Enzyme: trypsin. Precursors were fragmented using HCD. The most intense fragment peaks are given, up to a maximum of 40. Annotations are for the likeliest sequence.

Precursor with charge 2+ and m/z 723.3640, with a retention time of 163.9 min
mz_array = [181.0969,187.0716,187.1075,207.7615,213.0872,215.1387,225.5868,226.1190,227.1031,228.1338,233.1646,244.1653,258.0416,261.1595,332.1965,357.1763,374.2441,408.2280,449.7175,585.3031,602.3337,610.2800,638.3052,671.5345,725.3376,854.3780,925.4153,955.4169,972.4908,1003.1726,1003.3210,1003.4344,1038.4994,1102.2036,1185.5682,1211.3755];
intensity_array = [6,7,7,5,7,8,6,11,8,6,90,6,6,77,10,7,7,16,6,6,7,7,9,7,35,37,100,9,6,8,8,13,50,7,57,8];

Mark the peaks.
233.1646 a2
261.1595 b2
332.1965 internal FLA
374.2441 internal LFL
408.2280 b3
638.3052 y4
725.3376 y5
854.3780 y6
925.4153 y7
1038.4994 y8
1185.5682 y9

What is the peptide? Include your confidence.
FLFLAESYWNR
Estimated probability: 99%
Close rivals: nothing close